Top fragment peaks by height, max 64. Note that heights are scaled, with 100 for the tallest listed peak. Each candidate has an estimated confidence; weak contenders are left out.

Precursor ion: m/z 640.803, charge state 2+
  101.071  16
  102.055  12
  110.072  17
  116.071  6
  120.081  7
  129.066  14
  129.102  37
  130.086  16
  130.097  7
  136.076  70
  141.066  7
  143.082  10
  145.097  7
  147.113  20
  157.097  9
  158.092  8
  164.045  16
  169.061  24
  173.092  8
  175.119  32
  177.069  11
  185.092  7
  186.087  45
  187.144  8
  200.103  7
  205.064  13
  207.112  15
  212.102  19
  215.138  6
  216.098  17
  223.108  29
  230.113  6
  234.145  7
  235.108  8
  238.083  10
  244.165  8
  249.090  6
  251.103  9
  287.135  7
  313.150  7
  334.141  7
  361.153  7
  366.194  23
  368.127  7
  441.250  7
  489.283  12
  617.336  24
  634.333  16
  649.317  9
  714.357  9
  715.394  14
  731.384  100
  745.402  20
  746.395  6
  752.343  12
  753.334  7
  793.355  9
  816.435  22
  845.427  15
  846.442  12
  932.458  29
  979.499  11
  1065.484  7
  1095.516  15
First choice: GQYSNPPAYGAR [secure, 99%]
Modifications: none
Monoisotopic mass: 1279.5945 Da
Share of listed intensity explained: 41%
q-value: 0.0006
Protein: Aspartate aminotransferase, cytoplasmic (Got1, Q8IHB4)
Assignments:
- 101.071: Q immonium
- 136.076: Y immonium
- 158.092: a2
- 169.061: b2-NH3
- 175.119: y1
- 186.087: b2
- 366.194: y7 2+
- 634.333: y6
- 714.357: y7-NH3
- 731.384: y7
- 845.427: y8
- 932.458: y9
- 1095.516: y10

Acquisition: organism=Drosophila melanogaster. The enzyme used for digestion was trypsin. Data were collected with HCD fragmentation on Q Exactive.